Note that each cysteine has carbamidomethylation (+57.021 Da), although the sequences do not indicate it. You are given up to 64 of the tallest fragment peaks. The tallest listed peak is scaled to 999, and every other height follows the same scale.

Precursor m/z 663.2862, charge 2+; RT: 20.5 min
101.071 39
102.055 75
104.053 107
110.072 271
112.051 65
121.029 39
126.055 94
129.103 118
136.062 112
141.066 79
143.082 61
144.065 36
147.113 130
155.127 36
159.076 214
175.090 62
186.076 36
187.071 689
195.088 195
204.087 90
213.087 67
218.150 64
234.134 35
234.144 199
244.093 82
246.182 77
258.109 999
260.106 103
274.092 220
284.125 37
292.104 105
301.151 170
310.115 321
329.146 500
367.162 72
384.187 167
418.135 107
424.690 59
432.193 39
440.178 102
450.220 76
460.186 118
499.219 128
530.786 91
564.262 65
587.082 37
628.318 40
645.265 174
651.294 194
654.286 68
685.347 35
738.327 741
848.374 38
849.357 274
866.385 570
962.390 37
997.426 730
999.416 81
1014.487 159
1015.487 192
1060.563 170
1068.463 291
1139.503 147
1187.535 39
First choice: GEAAMQSSNSESK
P(correct): 99%
Intensity explained: 66%; Protein: ATP-dependent RNA helicase DDX18 (DDX18, Q9NVP1); Organism: Homo sapiens; Stretches of unproven order: G1-E2, S10-E11
Annotation:
- 147.113: y1
- 234.144: y2
- 450.220: y4
- 564.262: y5
- 651.294: y6
- 738.327: y7
- 866.385: y8
- 997.426: y9
- 499.219: y9(2+)
- 1068.463: y10
- 1139.503: y11
- 187.071: b2
- 258.109: b3
- 329.146: b4
- 460.186: b5
- 129.103: y1-18
- 848.374: y8-18
- 849.357: y8-17
- 424.690: y8-18(2+)
- 159.076: a2
- 301.151: a4
- 432.193: a5
- 654.286: precursor-18(2+)
- 143.082: internal-AA
- 260.106: internal-MQ
- 101.071: imm(Q)
- 102.055: imm(E)
- 104.053: imm(M)

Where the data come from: The sample was taken from Homo sapiens. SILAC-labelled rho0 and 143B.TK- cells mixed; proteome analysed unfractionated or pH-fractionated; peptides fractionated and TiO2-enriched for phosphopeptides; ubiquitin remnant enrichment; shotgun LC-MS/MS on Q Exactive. Conditions of this sample: material: cells; strain: 143B.TK- and its rho0 derivative (mixed); method: SILAC labelling, Q Exactive; silac mix: rho0 cells versus parental 143B.TK- cells. For these spectra the fragmentation method was HCD.